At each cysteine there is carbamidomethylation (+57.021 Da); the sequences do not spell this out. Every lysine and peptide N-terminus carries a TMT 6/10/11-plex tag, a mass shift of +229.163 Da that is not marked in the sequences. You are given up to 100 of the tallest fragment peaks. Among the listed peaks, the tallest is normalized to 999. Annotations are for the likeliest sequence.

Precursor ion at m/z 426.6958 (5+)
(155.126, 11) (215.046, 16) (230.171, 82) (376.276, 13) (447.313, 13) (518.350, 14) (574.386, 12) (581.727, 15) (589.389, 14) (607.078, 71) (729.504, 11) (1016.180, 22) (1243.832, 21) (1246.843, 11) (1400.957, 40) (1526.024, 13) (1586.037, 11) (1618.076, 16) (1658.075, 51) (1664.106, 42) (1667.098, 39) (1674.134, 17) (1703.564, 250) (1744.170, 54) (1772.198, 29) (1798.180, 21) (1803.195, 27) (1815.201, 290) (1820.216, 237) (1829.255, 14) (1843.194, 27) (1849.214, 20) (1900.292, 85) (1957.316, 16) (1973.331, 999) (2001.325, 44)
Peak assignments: y(1) at 376.276 | y(2) at 447.313 | y(3) at 518.350 | y(4) at 589.389 | y(7) at 1400.957 | y(9) at 1829.255 | b(3) at 729.504 | cleaved tag at 230.171
Peptide matches:
#1 AAKPKKAAAK: 90%
Elemental formula: C84[13C]20H182N19[15N]5O21; Calculated mass: 2128.4434 Da; Matched intensity: 8%; Cleavages seen: 6 of 9; Protein: Histone H1.4 (H1-4, P10412); Protein positions: 208-217; Protein's organism: Homo sapiens; Observed mass: 2128.443 Da; Residues whose order the peaks leave open: A2-K3, P4-K6

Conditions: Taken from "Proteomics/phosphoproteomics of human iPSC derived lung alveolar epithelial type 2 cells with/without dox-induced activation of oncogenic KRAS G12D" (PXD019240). In terms of species, the sample is from Homo sapiens. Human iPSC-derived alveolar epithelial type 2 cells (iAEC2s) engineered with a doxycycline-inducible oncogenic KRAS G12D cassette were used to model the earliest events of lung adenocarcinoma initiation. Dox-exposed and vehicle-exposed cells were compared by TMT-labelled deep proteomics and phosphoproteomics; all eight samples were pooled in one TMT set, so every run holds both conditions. The sample: strain: iPSC line with NKX2-1 GFP and SFTPC tdTomato reporters; material: iPSC-derived alveolar epithelial type 2 cells; genotype: doxycycline-inducible KRAS G12D in AAVS1; extract: phosphopeptide enrichment; tmt mix: doxycycline vs vehicle. Proteolysis was carried out with trypsin. The instrument was Q Exactive HF-X. Processing: isotope clusters collapsed and converted to charge 1; other peaks left as measured.